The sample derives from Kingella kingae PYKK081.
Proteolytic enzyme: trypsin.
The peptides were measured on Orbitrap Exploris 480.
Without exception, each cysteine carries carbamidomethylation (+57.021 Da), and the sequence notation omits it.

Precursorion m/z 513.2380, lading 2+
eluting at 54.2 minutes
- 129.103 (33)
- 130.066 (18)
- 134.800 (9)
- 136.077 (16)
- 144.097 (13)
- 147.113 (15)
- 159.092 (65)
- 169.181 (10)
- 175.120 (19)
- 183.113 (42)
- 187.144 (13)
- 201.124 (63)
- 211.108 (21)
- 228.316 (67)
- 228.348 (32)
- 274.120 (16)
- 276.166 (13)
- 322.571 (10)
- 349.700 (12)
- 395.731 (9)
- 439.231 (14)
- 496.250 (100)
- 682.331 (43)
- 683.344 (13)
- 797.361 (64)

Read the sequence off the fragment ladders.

At charge 2+, a precursor m/z of 513.2380 gives a neutral mass of 1024.461 Da.

From the C-terminus, the y series, with water plus one proton (19.018) as its origin:
y1 175.120: +156.102 = R
y2 276.166: +101.046 = T
y3 439.231: +163.065 = Y
y4 496.250: +57.019 = G
y5 682.331: +186.081 = W
y6 797.361: +115.030 = D
The last y ion falls 228.11 short of MH+, which corresponds to a gap that fits D + L/I, or E + V, or M + P (order open)

Sequence with mass gaps: {228.11}DWGYTR.

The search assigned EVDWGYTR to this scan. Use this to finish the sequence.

EV accounts for the 228.11 gap (calc. 228.111).
Its calculated mass is 1024.461 Da, and the precursor gives 1024.461.

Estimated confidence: 99%
Fragment assignments:
mz,ion
136.08,imm Y
159.09,imm W
175.12,y(1)
201.12,a(2)
211.11,b(2)-H2O
276.17,y(2)
439.23,y(3)
496.25,y(4)
682.33,y(5)
797.36,y(6)